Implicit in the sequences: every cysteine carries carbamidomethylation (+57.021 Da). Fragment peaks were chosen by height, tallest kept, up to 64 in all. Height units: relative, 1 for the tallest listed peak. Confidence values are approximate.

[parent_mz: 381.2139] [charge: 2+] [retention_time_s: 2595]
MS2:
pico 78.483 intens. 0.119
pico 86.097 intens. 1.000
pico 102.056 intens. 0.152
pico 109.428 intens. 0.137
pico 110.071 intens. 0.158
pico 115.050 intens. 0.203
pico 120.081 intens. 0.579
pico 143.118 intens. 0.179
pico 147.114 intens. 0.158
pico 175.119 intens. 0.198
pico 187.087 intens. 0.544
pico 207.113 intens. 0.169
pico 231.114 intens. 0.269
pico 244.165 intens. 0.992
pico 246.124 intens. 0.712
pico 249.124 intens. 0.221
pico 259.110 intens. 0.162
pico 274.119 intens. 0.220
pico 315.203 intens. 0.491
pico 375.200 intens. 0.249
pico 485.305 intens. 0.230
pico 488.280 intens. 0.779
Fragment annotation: y1 +K 147.114, y2 +P 244.165, y3 +A 315.203, y5 +GL 485.305, b2-H2O 259.110, a1 102.056, a2 249.124, immonium L/I 86.097, immonium F 120.081
Matches:
* EFGLAPK (0.95)
Mods: none
Formula: C36H56N8O10
Calculated mass: 760.4119 Da
Mass error: +1.7 ppm
Explained intensity: 50%
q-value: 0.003

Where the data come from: This one is from Microbacterium sp. Digestion protease: trypsin. Mass spectrometer: Q Exactive HF.